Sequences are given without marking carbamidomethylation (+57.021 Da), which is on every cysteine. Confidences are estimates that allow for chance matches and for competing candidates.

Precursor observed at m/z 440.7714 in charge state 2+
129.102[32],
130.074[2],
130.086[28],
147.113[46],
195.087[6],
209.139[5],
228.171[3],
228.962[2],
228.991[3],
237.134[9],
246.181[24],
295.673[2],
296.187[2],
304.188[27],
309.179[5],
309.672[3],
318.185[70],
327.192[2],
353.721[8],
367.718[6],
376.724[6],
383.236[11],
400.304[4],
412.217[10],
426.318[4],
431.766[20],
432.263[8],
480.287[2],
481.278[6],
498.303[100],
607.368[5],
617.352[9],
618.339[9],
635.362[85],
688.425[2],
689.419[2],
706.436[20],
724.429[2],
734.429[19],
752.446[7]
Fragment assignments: 147.11 y1, 246.18 y2, 383.24 y3, 724.43 y6, 498.30 b4, 635.36 b5, 318.19 b5^2, 734.43 b6, 367.72 b6^2, 129.10 y1-H2O, 130.09 y1-NH3, 228.17 y2-H2O, 353.72 y6-H2O^2, 480.29 b4-H2O, 481.28 b4-NH3, 617.35 b5-H2O, 618.34 b5-NH3, 309.18 b5-H2O^2, 309.67 b5-NH3^2, 607.37 a5, 706.44 a6, 431.77 precursor-H2O^2, 432.26 precursor-NH3^2, 209.14 int HV-CO, 237.13 int HV
Likeliest peptide: RLIDHVK - 0.90
Modified residues: none
Monoisotopic mass: 879.5290 Da
Precursor mass error: -0.9 ppm
Bonds covered: 4 of 6
Measured neutral mass: 879.528 Da
Order not fixed by the main ion series: L2-D4

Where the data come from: Recorded for this sample: organism: Metallosphaera javensis; material: whole cells; treatment: none (host monoculture). The digesting enzyme was trypsin. Note that the data were acquired on Orbitrap Exploris 480 with HCD fragmentation.